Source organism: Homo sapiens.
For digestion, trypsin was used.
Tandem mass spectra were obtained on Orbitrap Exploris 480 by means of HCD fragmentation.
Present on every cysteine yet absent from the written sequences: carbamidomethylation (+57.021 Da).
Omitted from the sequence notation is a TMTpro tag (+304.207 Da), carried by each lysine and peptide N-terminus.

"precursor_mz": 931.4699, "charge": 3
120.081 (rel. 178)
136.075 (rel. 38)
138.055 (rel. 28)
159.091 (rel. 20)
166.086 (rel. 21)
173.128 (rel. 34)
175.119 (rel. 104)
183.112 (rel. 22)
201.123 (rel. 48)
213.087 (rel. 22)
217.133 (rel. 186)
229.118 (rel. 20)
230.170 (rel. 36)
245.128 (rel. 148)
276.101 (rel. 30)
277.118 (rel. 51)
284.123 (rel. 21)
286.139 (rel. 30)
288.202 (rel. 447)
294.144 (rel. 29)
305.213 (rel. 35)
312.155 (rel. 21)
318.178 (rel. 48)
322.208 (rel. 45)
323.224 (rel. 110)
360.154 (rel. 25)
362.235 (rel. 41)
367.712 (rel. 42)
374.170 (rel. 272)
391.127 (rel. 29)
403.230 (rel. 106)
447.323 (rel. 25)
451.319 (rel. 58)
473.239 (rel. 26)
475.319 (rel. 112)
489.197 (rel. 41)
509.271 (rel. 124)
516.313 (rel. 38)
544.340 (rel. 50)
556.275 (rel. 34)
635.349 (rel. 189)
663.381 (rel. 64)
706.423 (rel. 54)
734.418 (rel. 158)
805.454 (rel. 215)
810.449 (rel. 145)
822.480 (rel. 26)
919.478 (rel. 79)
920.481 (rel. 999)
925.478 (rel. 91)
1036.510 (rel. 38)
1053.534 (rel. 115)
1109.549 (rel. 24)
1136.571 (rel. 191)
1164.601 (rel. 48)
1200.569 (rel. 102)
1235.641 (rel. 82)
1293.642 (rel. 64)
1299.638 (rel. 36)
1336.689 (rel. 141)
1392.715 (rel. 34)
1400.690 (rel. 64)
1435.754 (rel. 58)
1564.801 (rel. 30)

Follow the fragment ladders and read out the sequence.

The precursor has m/z 931.4699 and charge 3+, which gives a neutral mass of 2791.388 Da.

From the C-terminus, the y series, with water plus one proton (19.018) as its origin:
y1 175.119: +156.101 = R
y2 288.202: +113.083 = L/I
y3 403.230: +115.028 = D
y4 516.313: +113.083 = L/I
y5 663.381: +147.068 = F
y6 810.449: +147.068 = F
y7 925.478: +115.029 = D
y8 1053.534: +128.056 = Q
y9 1200.569: +147.035 = M(+15.99)
y10 1299.638: +99.069 = V
y11 1400.690: +101.052 = T
Difference between MH+ and the last y ion: 1391.71 = a gap, not read here

Series: b; read from: N-terminus; start: a proton (1.007):
b1 362.235: +361.228 = G with the terminal +304.21
b2 475.319: +113.084 = L/I
b3 635.349: +160.030 = C(+57.02)
b4 734.418: +99.069 = V
b5 805.454: +71.036 = A
b6 920.481: +115.027 = D
b8 1164.601: +244.120 = a gap (could be F + P, or L/I + M, in either order)
b9 1293.642: +129.041 = E
b10 1392.715: +99.073 = V

Putting the steps together: GLCVAD[gap 244.120]EVTVM(ox)QDFFLDLR. This is not a full sequence. Read L as L or I.

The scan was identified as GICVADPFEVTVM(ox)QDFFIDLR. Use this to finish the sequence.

244.120 = PF (calculated 244.121)
Total: 2791.389 Da calculated, 2791.388 Da from the precursor.

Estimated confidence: 99%
Peaks accounted for:
175.119,y1
288.202,y2
403.230,y3
516.313,y4
663.381,y5
810.449,y6
925.478,y7
1053.534,y8
1200.569,y9
1299.638,y10
1400.690,y11
362.235,b1
475.319,b2
635.349,b3
734.418,b4
805.454,b5
920.481,b6
1164.601,b8
1293.642,b9
1392.715,b10
1036.510,y8-NH3
1136.571,y9-CH4SO
1235.641,y10-CH4SO
1336.689,y11-CH4SO
1435.754,y12-CH4SO
1564.801,y13-CH4SO
447.323,a2
706.423,a4
173.128,int(VT-CO)
183.112,int(VT-H2O)
201.123,int(VT)
213.087,int(DP)
217.133,int(PF-CO)
229.118,int(EV)
245.128,int(PF)
276.101,int(M(ox)Q)
277.118,int(FE)
284.123,int(ADP)
286.139,int(VAD)
360.154,int(DPF)
374.170,int(PFE)
391.127,int(M(ox)QD)
473.239,int(PFEV)
489.197,int(DPFE)
120.081,imm(F)
305.213,cleaved tag